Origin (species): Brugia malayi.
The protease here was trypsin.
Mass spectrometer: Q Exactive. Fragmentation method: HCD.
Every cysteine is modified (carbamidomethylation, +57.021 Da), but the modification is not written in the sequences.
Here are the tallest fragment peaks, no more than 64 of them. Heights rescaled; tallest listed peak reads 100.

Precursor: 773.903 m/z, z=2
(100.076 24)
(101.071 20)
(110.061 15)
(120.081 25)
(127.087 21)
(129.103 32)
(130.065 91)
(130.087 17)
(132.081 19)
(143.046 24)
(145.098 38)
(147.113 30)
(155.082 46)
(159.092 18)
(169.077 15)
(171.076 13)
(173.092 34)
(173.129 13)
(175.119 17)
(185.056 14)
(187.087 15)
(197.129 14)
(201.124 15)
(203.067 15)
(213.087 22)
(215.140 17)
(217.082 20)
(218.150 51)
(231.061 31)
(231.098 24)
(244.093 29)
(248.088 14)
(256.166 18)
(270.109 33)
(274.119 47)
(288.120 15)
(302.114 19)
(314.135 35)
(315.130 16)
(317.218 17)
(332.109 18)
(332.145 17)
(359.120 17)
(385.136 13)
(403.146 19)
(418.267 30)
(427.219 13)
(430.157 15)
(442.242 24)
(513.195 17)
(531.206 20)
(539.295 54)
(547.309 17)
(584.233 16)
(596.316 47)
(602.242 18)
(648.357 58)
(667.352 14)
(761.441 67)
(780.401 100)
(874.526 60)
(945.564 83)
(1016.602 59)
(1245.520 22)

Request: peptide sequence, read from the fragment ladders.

Since the precursor at m/z 773.903 has charge 2+, its neutral mass is 1545.791 Da.

The y series is read from the C-terminus and starts from water plus a proton (19.018):
y1 147.113: +128.095 = K
y2 218.150: +71.037 = A
y3 317.218: +99.068 = V
y4 418.267: +101.049 = T
y5 547.309: +129.042 = E
y6 648.357: +101.048 = T
y7 761.441: +113.084 = L/I
y8 874.526: +113.085 = L/I
y9 945.564: +71.038 = A
y10 1016.602: +71.038 = A
The gap from the last y ion to the whole peptide (MH+) is 530.20, which corresponds to residues left unassigned

b-ion series, N-terminus onward, starting at 1.007 (a proton):
b2 173.092: +172.085 = a gap, perhaps A + T
b3 288.120: +115.028 = D
b4 403.146: +115.026 = D
b5 531.206: +128.060 = Q
b6 602.242: +71.036 = A

What the steps support is [172.085]DDQAALLTETVAK; they leave the rest open. Read L as L or I.

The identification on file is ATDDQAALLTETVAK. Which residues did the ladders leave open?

Gap 172.085 -> AT (172.085)
Its calculated mass is 1545.789 Da, and the precursor gives 1545.791.

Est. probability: 99%
Annotated peaks:
y1 147.113
y2 218.150
y3 317.218
y4 418.267
y5 547.309
y6 648.357
y7 761.441
y8 874.526
y9 945.564
y10 1016.602
b2 173.092
b3 288.120
b4 403.146
b5 531.206
b6 602.242
y1-H2O 129.103
y1-NH3 130.087
y2-NH3 201.124
b2-H2O 155.082
b3-H2O 270.109
b4-H2O 385.136
b5-H2O 513.195
b6-H2O 584.233
a2 145.098
int(LT-H2O) 197.129
int(DD-CO) 203.067
int(TE-H2O) 213.087
int(LT) 215.140
int(TD) 217.082
int(DD) 231.061
int(TE) 231.098
int(DQ) 244.093
int(AAL) 256.166
int(TET-H2O) 314.135
int(DQA) 315.130
int(TDD) 332.109
int(TET) 332.145
int(DDQ) 359.120
int(DDQA) 430.157
immonium Q 101.071